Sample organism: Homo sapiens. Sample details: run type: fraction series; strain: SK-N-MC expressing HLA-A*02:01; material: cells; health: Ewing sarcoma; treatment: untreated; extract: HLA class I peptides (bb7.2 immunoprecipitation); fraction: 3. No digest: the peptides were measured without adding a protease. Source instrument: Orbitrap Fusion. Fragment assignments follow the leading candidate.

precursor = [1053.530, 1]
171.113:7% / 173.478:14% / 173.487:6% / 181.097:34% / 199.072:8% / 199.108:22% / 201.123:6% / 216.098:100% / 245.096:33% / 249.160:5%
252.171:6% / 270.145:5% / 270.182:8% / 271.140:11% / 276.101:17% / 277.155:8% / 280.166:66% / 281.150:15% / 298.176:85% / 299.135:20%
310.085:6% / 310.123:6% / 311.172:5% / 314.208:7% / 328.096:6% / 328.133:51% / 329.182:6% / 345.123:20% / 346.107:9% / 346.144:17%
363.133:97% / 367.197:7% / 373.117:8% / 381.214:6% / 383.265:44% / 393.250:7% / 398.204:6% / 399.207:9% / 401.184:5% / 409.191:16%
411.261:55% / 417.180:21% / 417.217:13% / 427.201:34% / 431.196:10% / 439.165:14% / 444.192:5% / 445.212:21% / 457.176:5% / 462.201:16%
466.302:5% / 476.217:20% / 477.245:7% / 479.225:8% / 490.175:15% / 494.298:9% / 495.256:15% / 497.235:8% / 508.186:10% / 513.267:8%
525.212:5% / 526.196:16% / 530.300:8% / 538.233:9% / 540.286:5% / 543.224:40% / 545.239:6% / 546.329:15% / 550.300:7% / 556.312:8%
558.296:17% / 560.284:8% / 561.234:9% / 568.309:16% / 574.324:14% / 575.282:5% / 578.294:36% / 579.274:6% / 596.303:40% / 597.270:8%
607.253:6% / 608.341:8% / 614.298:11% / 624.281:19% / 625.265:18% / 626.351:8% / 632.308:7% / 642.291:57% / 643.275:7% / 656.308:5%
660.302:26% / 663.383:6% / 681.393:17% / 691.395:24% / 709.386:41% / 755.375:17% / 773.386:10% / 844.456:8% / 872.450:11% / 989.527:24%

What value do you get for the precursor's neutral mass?
(m/z − 1.00728) × 1 = 1052.523 Da.

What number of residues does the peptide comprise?
9 residues in total.

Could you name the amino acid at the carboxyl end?
V (valine).

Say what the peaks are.
y2 at 281.150, b2 at 216.098, b3 at 363.133, b5 at 561.234, b6 at 660.302, b7 at 773.386, b3-64 at 299.135, b5-64 at 497.235, b5-18 at 543.224, b6-64 at 596.303, b6-18 at 642.291, b6-17 at 643.275, b7-64 at 709.386, b7-18 at 755.375, b8-64 at 872.450, a6 at 632.308, precursor-64 at 989.527, int. PTV-18 at 280.166, int. PTV at 298.176, int. TVI at 314.208, int. M[Oxidation]PT-18 at 328.133, int. M[Oxidation]PT at 346.144, int. PTVI at 411.261, int. M[Oxidation]PTV at 445.212, int. PTVIY at 574.324

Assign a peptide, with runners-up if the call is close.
{"SQM[Oxidation]PTVIYV": "99%"}

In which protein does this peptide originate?
Ligand-dependent nuclear receptor-interacting factor 1 (LRIF1, Q5T3J3), residues 224 to 232.

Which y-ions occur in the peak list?
y2.